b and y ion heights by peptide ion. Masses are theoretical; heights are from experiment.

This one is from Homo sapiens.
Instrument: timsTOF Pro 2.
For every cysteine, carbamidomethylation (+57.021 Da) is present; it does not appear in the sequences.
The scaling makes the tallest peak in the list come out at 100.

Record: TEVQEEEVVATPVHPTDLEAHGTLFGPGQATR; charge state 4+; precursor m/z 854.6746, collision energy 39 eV
231.098 97 b2
276.167 46 y2
330.166 59 b3
458.225 90 b4
532.284 66 y5
587.267 42 b5
621.323 33 y12 2+
629.337 13 y6
656.841 42 y13 2+
686.358 28 y7
716.310 35 b6
774.881 28 b14 2+
777.905 75 y15 2+
833.426 70 y8
845.352 68 b7
885.942 51 y17 2+
934.469 100 y18 2+
944.421 13 b8
946.510 14 y9
1002.998 58 y19 2+
1101.059 29 y21 2+
1104.580 16 y11
1151.582 44 y22 2+

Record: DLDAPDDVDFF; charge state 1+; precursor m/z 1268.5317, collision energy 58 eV
313.155 11 y2
344.145 31 b3
415.182 35 b4
428.182 12 y3
512.235 25 b5
527.250 23 y4
627.262 46 b6
642.277 9 y5
742.289 6 b7
841.357 58 b8
854.357 100 y7
925.394 12 y8
956.384 47 b9
1040.421 5 y9
1103.453 27 b10

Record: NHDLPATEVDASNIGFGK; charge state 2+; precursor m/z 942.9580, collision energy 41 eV
367.136 100 b3
408.224 100 y4
480.220 65 b4
521.308 44 y5
635.351 56 y6
722.383 21 y7
793.420 25 y8
1136.558 40 y11
1405.696 73 y14

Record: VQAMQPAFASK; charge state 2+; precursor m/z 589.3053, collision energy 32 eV
228.134 46 b2
299.171 14 b3
305.182 28 y3
430.212 31 b4
452.250 15 y4
523.287 27 y5
558.270 25 b5
620.340 100 y6
748.399 33 y7
873.429 7 b8
879.439 27 y8
950.476 56 y9
1078.535 7 y10

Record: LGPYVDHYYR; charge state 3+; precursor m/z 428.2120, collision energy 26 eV
319.656 68 y4 2+
338.182 25 y2
426.704 32 y6 2+
501.246 35 y3
508.235 60 y7 2+
556.762 100 y8 2+
585.272 74 y9 2+
638.305 38 y4
753.331 44 y5
852.400 59 y6
1015.463 21 y7

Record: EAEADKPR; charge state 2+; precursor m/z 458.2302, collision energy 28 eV
272.172 100 y2
330.130 55 b3
400.267 53 y3
515.294 63 y4
586.331 64 y5
715.373 67 y6
741.341 14 b7
786.410 27 y7